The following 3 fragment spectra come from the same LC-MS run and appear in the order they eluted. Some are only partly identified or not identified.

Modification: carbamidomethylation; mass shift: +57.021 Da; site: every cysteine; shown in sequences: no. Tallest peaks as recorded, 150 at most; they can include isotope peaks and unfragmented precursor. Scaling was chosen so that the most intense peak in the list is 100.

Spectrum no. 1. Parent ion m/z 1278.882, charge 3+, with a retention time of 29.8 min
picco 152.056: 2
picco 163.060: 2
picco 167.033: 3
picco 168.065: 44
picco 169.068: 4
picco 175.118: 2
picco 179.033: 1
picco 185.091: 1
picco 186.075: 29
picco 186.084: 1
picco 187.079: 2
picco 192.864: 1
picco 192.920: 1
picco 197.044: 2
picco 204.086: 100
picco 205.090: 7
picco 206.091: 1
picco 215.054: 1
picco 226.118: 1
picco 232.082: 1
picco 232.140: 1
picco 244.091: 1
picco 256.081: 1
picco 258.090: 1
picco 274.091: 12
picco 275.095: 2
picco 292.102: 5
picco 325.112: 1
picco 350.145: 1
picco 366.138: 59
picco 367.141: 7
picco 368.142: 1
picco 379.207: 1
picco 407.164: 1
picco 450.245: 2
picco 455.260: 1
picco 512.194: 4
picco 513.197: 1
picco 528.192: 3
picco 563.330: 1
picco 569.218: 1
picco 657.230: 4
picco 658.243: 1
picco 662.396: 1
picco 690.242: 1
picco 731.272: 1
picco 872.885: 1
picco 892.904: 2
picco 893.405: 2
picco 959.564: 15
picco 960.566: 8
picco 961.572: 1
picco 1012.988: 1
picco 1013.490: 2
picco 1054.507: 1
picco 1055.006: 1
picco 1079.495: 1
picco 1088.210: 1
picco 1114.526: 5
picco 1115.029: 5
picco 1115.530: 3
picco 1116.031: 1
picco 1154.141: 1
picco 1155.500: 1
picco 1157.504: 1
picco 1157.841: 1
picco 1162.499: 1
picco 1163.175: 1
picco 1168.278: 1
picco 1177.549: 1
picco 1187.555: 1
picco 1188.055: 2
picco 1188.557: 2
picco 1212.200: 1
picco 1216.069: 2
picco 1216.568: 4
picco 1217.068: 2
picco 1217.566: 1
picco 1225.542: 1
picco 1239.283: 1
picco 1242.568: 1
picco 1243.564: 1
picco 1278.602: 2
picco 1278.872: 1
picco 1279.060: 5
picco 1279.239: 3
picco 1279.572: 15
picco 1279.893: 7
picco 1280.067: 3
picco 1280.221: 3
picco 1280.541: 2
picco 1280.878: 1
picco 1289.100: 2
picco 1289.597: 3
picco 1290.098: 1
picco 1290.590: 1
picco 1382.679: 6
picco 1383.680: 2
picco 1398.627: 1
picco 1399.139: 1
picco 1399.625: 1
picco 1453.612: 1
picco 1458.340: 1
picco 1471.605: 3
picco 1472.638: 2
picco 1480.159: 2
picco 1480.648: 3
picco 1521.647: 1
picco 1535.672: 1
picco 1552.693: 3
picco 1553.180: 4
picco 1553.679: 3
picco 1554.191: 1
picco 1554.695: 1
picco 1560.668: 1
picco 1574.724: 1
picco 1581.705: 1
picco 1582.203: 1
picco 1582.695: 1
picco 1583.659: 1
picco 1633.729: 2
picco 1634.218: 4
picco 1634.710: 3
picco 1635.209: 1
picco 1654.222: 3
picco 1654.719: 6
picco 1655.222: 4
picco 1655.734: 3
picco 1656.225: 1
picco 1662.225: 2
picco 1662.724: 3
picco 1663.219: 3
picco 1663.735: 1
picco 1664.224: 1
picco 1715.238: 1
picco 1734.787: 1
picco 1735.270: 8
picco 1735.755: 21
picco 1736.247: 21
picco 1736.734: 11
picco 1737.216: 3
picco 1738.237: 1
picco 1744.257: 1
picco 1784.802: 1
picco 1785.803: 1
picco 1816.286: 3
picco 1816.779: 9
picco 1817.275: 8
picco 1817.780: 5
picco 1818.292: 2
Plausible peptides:
1. SSCGKENTSDPSLVIAFGR carrying about 1810 Da of N-glycan of unsettled composition | very likely
Identified fragments:
168.065	ox HexNAc-2H2O
169.068	ox HexNAc-2H2O isotope
175.118	y1+
185.091	internal PS
186.075	ox HexNAc-H2O
187.079	ox HexNAc-H2O isotope
204.086	ox HexNAc
205.090	ox HexNAc isotope
206.091	ox HexNAc 2nd isotope
232.140	y2+
244.091	internal EN
366.138	ox HexHexNAc
367.141	ox HexHexNAc isotope
368.142	ox HexHexNAc 2nd isotope
450.245	y4+
512.194	ox HexHexNAcFuc
513.197	ox HexHexNAcFuc isotope
528.192	ox Hex2HexNAc
563.330	y5+
959.564	y9+
960.566	y9+ isotope
961.572	y9+ 2nd isotope
1012.988	Y0++
1013.490	Y0++ isotope
1114.526	Y1++
1115.029	Y1++ isotope
1115.530	Y1++ 2nd isotope
1116.031	Y1++ 3rd isotope
1187.555	Y1+Fuc++
1188.055	Y1+Fuc++ isotope
1188.557	Y1+Fuc++ 2nd isotope
1216.069	Y2++
1216.568	Y2++ isotope
1217.068	Y2++ 2nd isotope
1217.566	Y2++ 3rd isotope
1278.872	parent+++
1289.100	Y2+Fuc++
1289.597	Y2+Fuc++ isotope
1290.098	Y2+Fuc++ 2nd isotope
1290.590	Y2+Fuc++ 3rd isotope

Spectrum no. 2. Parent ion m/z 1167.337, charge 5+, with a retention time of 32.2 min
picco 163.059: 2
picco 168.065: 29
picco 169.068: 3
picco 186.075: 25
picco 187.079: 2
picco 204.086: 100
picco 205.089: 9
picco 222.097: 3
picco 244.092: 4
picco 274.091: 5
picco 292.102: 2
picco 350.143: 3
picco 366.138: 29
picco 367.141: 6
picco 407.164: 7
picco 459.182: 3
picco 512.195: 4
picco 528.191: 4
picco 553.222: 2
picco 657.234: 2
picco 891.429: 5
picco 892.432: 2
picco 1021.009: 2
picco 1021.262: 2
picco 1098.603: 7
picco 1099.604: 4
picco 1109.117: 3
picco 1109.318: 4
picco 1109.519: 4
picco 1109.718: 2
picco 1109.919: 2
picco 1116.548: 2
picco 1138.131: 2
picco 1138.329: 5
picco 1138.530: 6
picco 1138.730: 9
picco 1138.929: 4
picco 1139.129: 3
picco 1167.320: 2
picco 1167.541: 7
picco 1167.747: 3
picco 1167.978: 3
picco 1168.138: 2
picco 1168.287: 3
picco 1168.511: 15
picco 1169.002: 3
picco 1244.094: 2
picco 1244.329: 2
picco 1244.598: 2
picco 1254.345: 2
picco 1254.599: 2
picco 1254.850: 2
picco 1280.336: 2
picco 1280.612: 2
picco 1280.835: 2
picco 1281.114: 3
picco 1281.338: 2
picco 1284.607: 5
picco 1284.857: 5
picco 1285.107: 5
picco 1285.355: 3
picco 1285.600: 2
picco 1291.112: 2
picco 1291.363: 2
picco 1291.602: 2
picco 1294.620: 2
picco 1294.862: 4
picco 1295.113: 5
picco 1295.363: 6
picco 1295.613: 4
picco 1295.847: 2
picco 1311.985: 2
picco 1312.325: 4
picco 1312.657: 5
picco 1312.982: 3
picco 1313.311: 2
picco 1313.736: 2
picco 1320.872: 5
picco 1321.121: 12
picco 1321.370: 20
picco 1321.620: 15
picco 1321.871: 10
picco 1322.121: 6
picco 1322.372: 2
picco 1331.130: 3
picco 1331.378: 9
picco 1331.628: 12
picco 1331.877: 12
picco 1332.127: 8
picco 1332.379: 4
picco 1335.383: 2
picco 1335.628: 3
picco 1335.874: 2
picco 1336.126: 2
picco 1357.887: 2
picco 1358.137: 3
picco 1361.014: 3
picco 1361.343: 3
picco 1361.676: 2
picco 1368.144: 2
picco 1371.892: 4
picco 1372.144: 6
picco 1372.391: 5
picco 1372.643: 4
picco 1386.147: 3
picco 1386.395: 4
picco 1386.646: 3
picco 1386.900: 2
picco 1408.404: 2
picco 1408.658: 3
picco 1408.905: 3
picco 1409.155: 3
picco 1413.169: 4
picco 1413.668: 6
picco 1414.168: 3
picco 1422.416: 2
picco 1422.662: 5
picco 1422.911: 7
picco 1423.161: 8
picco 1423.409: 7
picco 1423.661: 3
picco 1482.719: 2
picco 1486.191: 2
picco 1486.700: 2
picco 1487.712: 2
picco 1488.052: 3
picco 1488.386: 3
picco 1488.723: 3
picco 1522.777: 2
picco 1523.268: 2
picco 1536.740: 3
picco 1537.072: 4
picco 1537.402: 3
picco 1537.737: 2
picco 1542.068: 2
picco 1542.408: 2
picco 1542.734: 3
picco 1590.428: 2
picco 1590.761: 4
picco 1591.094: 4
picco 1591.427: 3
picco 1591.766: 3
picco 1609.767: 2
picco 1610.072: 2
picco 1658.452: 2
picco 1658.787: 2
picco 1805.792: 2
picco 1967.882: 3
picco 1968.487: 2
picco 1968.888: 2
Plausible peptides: unidentified

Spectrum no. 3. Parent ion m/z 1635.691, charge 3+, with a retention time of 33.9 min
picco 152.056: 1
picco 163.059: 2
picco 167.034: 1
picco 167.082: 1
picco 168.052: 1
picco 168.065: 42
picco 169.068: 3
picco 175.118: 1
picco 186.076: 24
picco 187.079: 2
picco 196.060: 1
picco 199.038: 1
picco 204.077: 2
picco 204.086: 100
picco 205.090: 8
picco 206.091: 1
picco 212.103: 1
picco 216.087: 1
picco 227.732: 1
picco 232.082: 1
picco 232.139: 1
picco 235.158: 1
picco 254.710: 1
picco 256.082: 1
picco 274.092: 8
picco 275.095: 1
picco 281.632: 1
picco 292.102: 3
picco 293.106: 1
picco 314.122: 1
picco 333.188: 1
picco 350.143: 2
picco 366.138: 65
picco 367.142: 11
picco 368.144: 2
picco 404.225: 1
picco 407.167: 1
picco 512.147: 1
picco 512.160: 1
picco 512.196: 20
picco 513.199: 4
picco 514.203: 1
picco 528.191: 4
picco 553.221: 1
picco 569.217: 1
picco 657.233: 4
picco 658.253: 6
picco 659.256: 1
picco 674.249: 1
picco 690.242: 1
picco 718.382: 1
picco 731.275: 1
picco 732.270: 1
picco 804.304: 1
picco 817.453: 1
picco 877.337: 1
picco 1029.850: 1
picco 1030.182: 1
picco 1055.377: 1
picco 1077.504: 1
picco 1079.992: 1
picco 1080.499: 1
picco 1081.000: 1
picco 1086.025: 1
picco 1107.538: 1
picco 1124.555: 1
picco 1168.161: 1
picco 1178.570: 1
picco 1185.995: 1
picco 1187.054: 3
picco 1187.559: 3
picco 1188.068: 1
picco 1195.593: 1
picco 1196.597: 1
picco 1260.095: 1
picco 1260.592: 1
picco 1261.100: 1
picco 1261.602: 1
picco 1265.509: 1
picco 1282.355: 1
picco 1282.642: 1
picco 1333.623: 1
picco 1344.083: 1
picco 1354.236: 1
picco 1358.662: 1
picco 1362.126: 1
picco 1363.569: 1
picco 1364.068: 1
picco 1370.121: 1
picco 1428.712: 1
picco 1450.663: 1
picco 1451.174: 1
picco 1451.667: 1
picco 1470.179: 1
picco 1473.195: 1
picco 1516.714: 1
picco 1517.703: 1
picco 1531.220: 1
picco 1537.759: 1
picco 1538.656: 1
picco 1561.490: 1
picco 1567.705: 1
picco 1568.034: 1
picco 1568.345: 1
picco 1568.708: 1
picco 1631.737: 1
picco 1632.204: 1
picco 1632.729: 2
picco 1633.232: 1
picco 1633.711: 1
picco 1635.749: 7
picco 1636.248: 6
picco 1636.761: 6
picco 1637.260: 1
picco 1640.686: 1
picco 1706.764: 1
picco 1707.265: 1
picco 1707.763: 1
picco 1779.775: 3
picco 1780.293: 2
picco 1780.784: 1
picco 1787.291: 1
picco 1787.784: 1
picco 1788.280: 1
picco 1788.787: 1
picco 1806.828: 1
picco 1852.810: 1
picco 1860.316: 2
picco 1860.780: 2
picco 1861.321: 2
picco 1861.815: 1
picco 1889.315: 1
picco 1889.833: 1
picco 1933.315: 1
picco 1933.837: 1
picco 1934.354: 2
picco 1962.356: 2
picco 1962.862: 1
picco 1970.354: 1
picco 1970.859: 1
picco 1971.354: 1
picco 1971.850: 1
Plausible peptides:
1. ITPNNNGTYACFVSNLATGR carrying about 2733 Da of N-glycan of unsettled composition, taking the precursor as the M+2 isotope peak | very likely
Identified fragments:
168.065	ox HexNAc-2H2O
169.068	ox HexNAc-2H2O isotope
175.118	y1+
186.076	ox HexNAc-H2O
187.079	ox HexNAc-H2O isotope
204.086	ox HexNAc
205.090	ox HexNAc isotope
206.091	ox HexNAc 2nd isotope
212.103	internal PN
274.092	ox NeuAc-H2O
275.095	ox NeuAc-H2O isotope
292.102	ox NeuAc
293.106	ox NeuAc isotope
366.138	ox HexHexNAc
367.142	ox HexHexNAc isotope
368.144	ox HexHexNAc 2nd isotope
512.196	ox HexHexNAcFuc
513.199	ox HexHexNAcFuc isotope
514.203	ox HexHexNAcFuc 2nd isotope
528.191	ox Hex2HexNAc
657.233	ox HexHexNAcNeuAc
1187.054	Y1++
1187.559	Y1++ isotope
1188.068	Y1++ 2nd isotope
1195.593	y11+
1196.597	y11+ isotope
1260.095	Y1+Fuc++
1260.592	Y1+Fuc++ isotope
1261.100	Y1+Fuc++ 2nd isotope
1261.602	Y1+Fuc++ 3rd isotope
1358.662	y12+
1516.714	y14+

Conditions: The proteins had been digested by trypsin. Fragmentation type: HCD.